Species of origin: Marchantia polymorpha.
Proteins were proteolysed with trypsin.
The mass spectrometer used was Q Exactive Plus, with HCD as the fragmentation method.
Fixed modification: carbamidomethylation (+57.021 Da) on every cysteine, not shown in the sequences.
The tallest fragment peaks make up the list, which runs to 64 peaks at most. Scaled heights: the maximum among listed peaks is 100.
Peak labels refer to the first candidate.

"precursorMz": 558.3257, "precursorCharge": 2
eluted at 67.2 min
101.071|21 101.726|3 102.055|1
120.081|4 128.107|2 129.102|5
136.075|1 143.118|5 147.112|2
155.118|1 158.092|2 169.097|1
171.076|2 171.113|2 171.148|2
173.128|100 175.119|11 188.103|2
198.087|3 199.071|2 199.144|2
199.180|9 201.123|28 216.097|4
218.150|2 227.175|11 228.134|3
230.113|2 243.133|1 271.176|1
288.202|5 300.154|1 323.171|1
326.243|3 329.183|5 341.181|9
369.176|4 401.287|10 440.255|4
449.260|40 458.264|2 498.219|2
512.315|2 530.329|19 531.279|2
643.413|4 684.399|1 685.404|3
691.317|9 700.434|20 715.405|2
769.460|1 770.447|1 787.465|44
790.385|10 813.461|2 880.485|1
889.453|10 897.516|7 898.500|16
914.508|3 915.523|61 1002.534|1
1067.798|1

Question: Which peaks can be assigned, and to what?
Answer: 175.119: y1 | 288.202: y2 | 401.287: y3 | 530.329: y4 | 643.413: y5 | 700.434: y6 | 787.465: y7 | 915.523: y8 | 458.264: y8++ | 201.123: b2 | 329.183: b3 | 158.092: y1-NH3 | 271.176: y2-NH3 | 512.315: y4-H2O | 769.460: y7-H2O | 770.447: y7-NH3 | 897.516: y8-H2O | 898.500: y8-NH3 | 449.260: y8-H2O++ | 173.128: a2 | 143.118: int. GI-CO | 171.113: int. GI | 188.103: int. QS-CO | 198.087: int. QS-H2O | 199.180: int. LL-CO | 216.097: int. QS | 227.175: int. LL | 228.134: int. VQ | 243.133: int. IE | 300.154: int. GIE | 101.071: immonium Q | 102.055: immonium E

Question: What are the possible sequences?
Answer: {"TVQSGIELLR": 0.99}